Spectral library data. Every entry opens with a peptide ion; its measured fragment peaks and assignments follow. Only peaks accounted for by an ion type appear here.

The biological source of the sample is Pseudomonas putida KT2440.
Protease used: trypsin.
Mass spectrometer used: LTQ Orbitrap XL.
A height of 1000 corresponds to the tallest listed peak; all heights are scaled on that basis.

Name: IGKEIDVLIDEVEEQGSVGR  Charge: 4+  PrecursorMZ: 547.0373
175.119 | 209 = y_1
186.088 | 55 = internal QG
201.124 | 241 = internal ID-CO
229.117 | 231 = internal ID
232.139 | 387 = y_2
245.076 | 305 = internal DE
331.207 | 192 = y_3
358.163 | 120 = internal EID
475.262 | 1000 = y_5
586.293 | 62 = y_6-NH3
603.322 | 400 = y_6
656.368 | 194 = b_6
732.363 | 400 = y_7
755.425 | 642 = b_7
861.407 | 220 = y_8
868.515 | 268 = b_8
Conf.: 0.99

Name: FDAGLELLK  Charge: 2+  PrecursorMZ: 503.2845
84.045 | 23 = imm E-H2O
84.081 | 41 = imm K-NH3
86.097 | 415 = imm L/I
102.055 | 24 = imm E
120.081 | 1000 = imm F
129.102 | 89 = y_1-H2O
130.086 | 10 = y_1-NH3
147.112 | 72 = y_1
235.107 | 211 = a_2
260.197 | 23 = y_2
263.102 | 256 = b_2
373.282 | 11 = y_3
672.425 | 69 = y_6
743.463 | 208 = y_7
858.489 | 111 = y_8
Conf.: 0.99